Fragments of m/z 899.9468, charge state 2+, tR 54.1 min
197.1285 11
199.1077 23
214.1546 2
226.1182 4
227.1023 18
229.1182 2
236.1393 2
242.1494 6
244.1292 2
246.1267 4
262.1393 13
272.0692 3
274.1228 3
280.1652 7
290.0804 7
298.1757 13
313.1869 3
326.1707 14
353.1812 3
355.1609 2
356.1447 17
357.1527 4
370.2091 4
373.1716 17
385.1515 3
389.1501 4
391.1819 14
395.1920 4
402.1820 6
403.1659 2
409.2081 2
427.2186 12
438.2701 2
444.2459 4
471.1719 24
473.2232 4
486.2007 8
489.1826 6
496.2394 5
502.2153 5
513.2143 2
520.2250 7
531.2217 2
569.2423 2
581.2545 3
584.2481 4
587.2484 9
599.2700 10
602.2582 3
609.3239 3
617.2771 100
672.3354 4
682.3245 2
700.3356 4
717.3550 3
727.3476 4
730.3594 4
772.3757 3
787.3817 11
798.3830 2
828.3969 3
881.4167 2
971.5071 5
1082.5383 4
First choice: TPVEC[Carbamidomethyl]IQALGIPEEDK, secure
Formula: C77H127N19O28S | Error: -1.6 ppm | Matched intensity: 87% | Observed mass: 1797.879 Da
Identified fragments: y5 617.28, int(PEED) 471.17, b2 199.11, int(PE) 227.10, y3-H2O 373.17, int(PEE) 356.14, int(PVE) 326.17, y3 391.18, b3 298.18, y2 262.14, b4 427.22, y7 787.38, int(PV) 197.13, y5-H2O 599.27, b5 587.25, int(PVEC[Carbamidomethyl]) 486.20, y4 520.23, int(EC[Carbamidomethyl]) 290.08, b3-H2O 280.17, int(C[Carbamidomethyl]IQ) 402.18, int(IQ) 242.15, y4-H2O 502.22, y9 971.51, b6 700.34, y6 730.36, int(QALG) 370.21, int(PVEC[Carbamidomethyl]IQ) 727.35, a6 672.34, int(VEC[Carbamidomethyl]) 389.15, int(C[Carbamidomethyl]I-CO) 246.13, y10-NH3 1082.54, int(EC[Carbamidomethyl]-H2O) 272.07, b7 828.40, int(C[Carbamidomethyl]I) 274.12, int(EC[Carbamidomethyl]I-H2O) 385.15, int(IQA) 313.19, b5-H2O 569.24, b6-H2O 682.32, int(VE) 229.12, y2-H2O 244.13, int(IQ-CO) 214.15, b4-H2O 409.21, b8-H2O 881.42, int(EC[Carbamidomethyl]IQ) 531.22, int(EC[Carbamidomethyl]I) 403.17

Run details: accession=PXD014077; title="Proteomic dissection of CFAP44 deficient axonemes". The sample was sourced from Leishmania mexicana MHOM/GT/2001/U1103. Sample conditions: strain: MHOM/GT/2001/U1103 Cas9 T7; material: flagellar skeletons (axonemes) of promastigotes; genotype: parental (Cas9 T7); extract: detergent- and salt-insoluble flagellar skeleton fraction. The protein sample was treated with trypsin for digestion. Instrument used: Q Exactive. Fragmentation used: HCD.